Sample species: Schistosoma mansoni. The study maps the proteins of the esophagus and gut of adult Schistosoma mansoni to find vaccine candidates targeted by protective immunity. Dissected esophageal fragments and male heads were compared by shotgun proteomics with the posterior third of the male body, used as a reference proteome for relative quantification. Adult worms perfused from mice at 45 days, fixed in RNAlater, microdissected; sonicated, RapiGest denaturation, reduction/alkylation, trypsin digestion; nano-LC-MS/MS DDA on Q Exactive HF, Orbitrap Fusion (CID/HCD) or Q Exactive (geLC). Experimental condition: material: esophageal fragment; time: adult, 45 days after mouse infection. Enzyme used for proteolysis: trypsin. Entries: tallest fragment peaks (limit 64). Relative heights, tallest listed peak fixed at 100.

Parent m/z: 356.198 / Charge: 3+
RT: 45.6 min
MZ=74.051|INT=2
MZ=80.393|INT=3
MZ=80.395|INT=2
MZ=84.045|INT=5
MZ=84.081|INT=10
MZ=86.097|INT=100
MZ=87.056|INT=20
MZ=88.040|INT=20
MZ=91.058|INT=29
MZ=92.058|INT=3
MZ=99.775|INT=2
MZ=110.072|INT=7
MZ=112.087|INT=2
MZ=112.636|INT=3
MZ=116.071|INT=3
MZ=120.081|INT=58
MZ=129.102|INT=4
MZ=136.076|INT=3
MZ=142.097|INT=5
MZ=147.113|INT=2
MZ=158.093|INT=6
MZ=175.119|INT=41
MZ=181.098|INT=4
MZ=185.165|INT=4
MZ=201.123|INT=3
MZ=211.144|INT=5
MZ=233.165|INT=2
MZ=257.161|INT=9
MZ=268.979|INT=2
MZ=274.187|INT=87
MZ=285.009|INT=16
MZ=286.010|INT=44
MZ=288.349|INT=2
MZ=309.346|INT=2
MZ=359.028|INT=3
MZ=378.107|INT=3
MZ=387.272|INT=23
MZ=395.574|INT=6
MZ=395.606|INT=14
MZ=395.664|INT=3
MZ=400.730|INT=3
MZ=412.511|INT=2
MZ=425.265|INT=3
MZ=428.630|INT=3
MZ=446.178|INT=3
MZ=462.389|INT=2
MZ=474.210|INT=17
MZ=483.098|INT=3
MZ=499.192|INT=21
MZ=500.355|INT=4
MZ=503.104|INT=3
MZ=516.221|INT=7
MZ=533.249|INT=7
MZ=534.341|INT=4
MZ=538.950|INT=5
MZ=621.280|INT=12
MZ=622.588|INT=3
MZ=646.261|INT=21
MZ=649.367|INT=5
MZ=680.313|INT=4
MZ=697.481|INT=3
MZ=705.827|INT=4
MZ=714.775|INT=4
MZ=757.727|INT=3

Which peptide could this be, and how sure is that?
NFRDFIVR
Probability: 0.99
Close rivals: nothing close

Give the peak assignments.
86.097 Imm-L/I, 87.056 a1, 88.040 Imm-D, 112.087 Imm-R-17, 120.081 Imm-F, 158.093 y1-17, 175.119 y1, 257.161 y2-17, 274.187 y2, 387.272 y3, 516.221 b4-17, 533.249 b4, 534.341 y4, 649.367 y5, 680.313 b5

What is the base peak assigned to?
The identity of the m/z 86.097 peak is Imm-L/I: the immonium ion of leucine or isoleucine.